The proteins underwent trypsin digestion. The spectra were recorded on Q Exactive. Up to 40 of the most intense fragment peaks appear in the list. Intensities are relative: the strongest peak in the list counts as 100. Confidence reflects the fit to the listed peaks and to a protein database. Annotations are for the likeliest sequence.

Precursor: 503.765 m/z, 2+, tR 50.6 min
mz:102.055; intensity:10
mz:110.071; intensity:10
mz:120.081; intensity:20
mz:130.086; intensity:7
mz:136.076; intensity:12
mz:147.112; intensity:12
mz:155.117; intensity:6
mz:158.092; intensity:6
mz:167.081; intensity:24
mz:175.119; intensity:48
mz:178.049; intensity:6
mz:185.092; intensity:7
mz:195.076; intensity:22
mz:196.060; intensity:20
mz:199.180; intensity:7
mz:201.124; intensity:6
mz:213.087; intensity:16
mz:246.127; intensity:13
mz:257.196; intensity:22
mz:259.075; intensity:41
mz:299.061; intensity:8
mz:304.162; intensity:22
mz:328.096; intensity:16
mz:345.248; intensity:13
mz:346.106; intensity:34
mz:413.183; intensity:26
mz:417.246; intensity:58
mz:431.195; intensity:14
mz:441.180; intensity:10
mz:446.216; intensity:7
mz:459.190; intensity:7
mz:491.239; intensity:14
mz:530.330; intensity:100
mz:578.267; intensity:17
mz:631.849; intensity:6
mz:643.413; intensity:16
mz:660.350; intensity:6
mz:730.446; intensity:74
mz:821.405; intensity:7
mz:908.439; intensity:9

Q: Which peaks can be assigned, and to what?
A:
* 102.055 = a1
* 158.092 = y1-NH3
* 175.119 = y1
* 201.124 = internal SI
* 213.087 = b2-CH4SO
* 259.075 = b2-H2O
* 304.162 = y2
* 346.106 = b3-H2O
* 417.246 = y3
* 459.190 = b4-H2O
* 530.330 = y4
* 643.413 = y5
* 730.446 = y6

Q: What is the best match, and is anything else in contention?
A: EM(ox)SILLER - 0.99

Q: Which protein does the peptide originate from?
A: GH12158p (anon-WO0140519.42, Q9VFT7), residues 328 to 335.

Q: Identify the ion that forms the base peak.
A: The peak at m/z 530.330 belongs to y4, i.e. the last 4 residues (LLER), charge 1+.